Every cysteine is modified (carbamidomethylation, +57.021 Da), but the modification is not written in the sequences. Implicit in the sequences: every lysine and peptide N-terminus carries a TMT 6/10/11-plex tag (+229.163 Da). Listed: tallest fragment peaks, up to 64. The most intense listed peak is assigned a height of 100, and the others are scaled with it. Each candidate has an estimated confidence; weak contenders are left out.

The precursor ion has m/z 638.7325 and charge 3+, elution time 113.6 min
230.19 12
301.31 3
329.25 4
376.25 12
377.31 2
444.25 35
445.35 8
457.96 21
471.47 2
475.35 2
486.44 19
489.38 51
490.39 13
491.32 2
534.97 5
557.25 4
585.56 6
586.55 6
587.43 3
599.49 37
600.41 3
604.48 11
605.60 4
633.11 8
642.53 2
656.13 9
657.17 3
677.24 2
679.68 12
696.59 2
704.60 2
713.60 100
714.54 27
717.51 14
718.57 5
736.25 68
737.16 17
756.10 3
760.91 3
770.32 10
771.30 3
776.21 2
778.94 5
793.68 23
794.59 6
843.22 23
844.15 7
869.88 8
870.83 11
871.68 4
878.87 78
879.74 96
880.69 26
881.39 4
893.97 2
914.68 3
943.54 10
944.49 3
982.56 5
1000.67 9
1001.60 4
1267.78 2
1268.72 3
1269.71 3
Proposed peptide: VDLKGPEIDIK
ID confidence: 0.99
Error: -2.6 ppm | Explained intensity: 57% | Bonds covered: 10 of 10 | From protein: Protein AHNAK2 (AHNAK2, Q8IVF2) | Species: Homo sapiens | Order not shown by the fragments: none
Annotated peaks: 301.31 a1, 329.25 b1, 376.25 y1, 377.31 y1+i, 444.25 b2, 445.35 b2+i, 457.96 b4^2, 486.44 b5^2, 489.38 y2, 490.39 y2+i, 534.97 b6^2, 557.25 b3, 599.49 b7^2, 604.48 y3, 605.60 y3+i, 633.11 p-H2O^3, 656.13 b8^2, 679.68 y8^2, 713.60 b9^2, 717.51 y4, 718.57 y4+i, 736.25 y9^2, 770.32 b10^2, 793.68 y10^2, 914.68 b4, 943.54 y6, 944.49 y6+i, 982.56 y7-H2O, 1000.67 y7, 1001.60 y7+i

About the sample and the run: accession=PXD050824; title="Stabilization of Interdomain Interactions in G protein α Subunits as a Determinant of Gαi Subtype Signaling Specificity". The analysed material came from Homo sapiens. Cleavage enzyme: trypsin. Tandem mass spectra were obtained on Orbitrap Fusion by means of CID fragmentation. Fragment tolerance: 0.5 m/z.